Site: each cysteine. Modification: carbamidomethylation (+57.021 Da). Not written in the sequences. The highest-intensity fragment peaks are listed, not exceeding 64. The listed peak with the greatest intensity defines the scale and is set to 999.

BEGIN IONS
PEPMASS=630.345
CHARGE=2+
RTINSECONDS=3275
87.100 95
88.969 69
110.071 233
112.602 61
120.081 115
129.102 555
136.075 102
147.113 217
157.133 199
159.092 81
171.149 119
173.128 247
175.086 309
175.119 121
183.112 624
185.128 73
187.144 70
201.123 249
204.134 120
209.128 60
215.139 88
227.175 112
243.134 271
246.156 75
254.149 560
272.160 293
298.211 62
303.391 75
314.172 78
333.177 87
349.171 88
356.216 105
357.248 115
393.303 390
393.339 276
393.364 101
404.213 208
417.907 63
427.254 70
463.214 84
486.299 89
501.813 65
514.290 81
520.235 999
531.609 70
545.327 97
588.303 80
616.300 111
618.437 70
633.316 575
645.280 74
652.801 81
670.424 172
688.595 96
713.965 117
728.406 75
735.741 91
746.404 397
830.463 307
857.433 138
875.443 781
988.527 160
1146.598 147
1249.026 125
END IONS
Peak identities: y1-H2O+ = 129.102; y1+ = 147.113; internal AI-CO = 157.133; a2+ = 173.128; b2-H2O+ = 183.112; internal AI = 185.128; b2+ = 201.123; internal IE-CO = 215.139; internal LI = 227.175; internal IE = 243.134; b3-H2O+ = 254.149; b3+ = 272.160; internal AIE = 314.172; y3+ = 349.171; internal IEL = 356.216; internal AIEL = 427.254; y4+ = 463.214; b5+ = 514.290; y5+ = 520.235; y6+ = 633.316; y7+ = 746.404; y8-H2O+ = 857.433; y8+ = 875.443; y9+ = 988.527; y11+ = 1146.598
Best candidate: LSAIELIGNSDK (high)
Modifications: none; Chemical formula: C54H94N14O20; Explained intensity: 60%; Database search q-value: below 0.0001; Protein match: Ig-like domain-containing protein (A0A5K4FAN4); Position in protein: 446-457; Organism: Schistosoma mansoni

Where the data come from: This one is from Schistosoma mansoni. Sample conditions: material: esophageal fragment of adult worm; time: adult, 45 days after mouse infection. The proteins had been digested by trypsin. Instrument for these spectra: Q Exactive HF.